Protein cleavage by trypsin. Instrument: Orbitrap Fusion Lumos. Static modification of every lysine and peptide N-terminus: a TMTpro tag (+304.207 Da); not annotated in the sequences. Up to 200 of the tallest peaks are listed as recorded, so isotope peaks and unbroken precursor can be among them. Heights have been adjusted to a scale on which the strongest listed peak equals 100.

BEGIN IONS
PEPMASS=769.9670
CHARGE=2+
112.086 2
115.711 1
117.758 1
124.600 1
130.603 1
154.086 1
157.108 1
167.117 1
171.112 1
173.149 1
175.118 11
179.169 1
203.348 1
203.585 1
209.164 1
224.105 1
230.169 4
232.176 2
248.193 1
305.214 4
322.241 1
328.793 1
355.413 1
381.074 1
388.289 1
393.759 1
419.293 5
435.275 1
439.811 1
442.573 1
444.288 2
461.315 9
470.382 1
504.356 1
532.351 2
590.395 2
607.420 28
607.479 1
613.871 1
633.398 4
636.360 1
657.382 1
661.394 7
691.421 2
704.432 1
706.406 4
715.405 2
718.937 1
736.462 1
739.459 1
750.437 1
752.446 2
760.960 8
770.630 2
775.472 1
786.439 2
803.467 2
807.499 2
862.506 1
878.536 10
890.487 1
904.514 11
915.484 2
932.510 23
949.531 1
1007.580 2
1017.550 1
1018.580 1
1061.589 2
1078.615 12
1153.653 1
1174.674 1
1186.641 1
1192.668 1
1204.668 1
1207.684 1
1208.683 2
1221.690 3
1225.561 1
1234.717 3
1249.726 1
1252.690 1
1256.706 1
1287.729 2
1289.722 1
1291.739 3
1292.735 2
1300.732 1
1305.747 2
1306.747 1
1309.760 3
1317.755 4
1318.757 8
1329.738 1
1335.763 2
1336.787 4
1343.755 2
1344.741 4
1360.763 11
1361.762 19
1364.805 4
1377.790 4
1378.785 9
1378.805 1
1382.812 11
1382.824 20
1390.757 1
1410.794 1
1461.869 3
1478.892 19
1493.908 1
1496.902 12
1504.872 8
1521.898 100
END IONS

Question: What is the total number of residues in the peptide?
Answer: It has 8 residues.

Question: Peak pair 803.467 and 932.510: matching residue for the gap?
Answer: Gap of 129.043 observed, consistent with residue mass 129.043 for glutamate (E).

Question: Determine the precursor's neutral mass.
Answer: The calculation (m/z − 1.00728) × 2 returns 1537.919 Da.

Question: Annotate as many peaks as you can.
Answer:
- y1 +R, 175.12
- y2 +K, 607.42
- y3 +E, 736.46
- y4 +A, 807.50
- y5 +A, 878.54
- y6 +E, 1007.58
- y7 +A, 1078.62
- b1 +R, 461.32
- b2 +A, 532.35
- b3 +E, 661.39
- b5 +AA, 803.47
- b6 +E, 932.51
- b7 +K, 1364.81
- y1-H2O, 157.11
- y2-NH3, 590.40
- y7-NH3, 1061.59
- b4-NH3, 715.41
- b5-NH3, 786.44
- b6-NH3, 915.48
- a2, 504.36
- a3, 633.40
- a5, 775.47
- a6, 904.51
- precursor-H2O++, 760.96
- imm. R-NH3, 112.09
- whole tag, 305.21

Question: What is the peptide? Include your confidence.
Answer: RAEAAEKR (near certain)

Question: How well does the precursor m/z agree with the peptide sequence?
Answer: The m/z should be 769.9666 in theory, so the error is +0.6 ppm.

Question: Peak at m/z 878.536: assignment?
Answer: m/z 878.536 is labelled y5, which refers to the last 5 residues (AAEKR), charge 1+.

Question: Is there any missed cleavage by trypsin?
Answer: Yes; the enzyme missed 2, after R1 and K7.

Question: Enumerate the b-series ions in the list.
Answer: b1, b2, b3, b5, b6 and b7.